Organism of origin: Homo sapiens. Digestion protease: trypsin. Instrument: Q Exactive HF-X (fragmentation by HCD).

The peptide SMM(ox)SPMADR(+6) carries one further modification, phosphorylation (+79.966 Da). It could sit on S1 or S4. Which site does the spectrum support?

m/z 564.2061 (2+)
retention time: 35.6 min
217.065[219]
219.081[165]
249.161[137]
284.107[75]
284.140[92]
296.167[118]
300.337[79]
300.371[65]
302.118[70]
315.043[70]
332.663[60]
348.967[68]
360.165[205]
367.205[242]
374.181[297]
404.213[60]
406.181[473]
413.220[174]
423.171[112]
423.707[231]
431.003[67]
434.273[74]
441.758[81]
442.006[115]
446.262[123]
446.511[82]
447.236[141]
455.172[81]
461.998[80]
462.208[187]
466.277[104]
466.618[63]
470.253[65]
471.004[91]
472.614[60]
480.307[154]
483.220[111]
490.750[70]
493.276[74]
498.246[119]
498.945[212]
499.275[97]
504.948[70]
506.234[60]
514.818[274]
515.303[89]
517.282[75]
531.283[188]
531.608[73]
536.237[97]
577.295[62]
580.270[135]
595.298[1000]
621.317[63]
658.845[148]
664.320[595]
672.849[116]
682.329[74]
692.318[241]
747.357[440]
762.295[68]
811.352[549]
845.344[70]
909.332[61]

The modification is assigned to S4: SMM(ox)S(ph)PMADR(+6). S4 fits b2 at 219.081, y7^2 at 455.172 and y6 at 762.295; the alternative, S1, fails to.

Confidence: 0.99
Ions assigned: [(595.298, "y5"), (664.320, "y6-H3PO4"), (811.352, "y7-H3PO4"), (406.181, "y7-H3PO4^2"), (367.205, "y3"), (219.081, "b2"), (498.246, "y4"), (296.167, "y2"), (423.171, "y7-CH4SO^2"), (455.172, "y7^2"), (302.118, "b3-CH4SO"), (762.295, "y6"), (577.295, "y5-H2O"), (909.332, "y7"), (332.663, "y6-H3PO4^2")]